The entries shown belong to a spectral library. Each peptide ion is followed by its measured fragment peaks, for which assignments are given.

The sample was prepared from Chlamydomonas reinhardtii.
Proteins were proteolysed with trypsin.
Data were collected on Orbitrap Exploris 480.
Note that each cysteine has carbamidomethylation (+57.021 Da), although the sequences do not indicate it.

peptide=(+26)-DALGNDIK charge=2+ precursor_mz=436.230
141.066, 1%
142.050, 1% b1
147.113, 19% y1
153.066, 2%
157.097, 2%
157.134, 1%
167.082, 16%
172.072, 3% GN internal
175.119, 3%
183.150, 5%
185.093, 100% a2
195.077, 2% b2-18
199.181, 1%
201.124, 2%
211.145, 1%
213.087, 61% b2
230.078, 3% ND internal
237.123, 2%
242.187, 2% y2-18
260.197, 25% y2
265.119, 2%
269.088, 1%
270.073, 1%
280.166, 8%
285.156, 2% LGN internal
287.099, 22% GND internal
298.176, 4% a3
308.160, 1% b3-18
322.187, 1%
326.171, 2% b3
337.152, 1%
354.178, 1%
355.161, 3%
372.188, 5%
375.225, 5% y3
378.717, 1%
382.172, 2%
383.156, 3%
383.193, 1% b4
400.183, 21% LGND internal
416.181, 1%
468.245, 3%
485.273, 6%
489.267, 3% y4
497.236, 2% b5
511.251, 2%
513.270, 2%
528.281, 1% y5-18
529.260, 3% y5-17
546.289, 56% y5
551.210, 2%
612.262, 1% b6
641.364, 1% y6-18
642.348, 2% y6-17
659.373, 47% y6
669.360, 1%
730.411, 1% y7
740.394, 1%
743.440, 2%
744.446, 2%
How sure: 0.85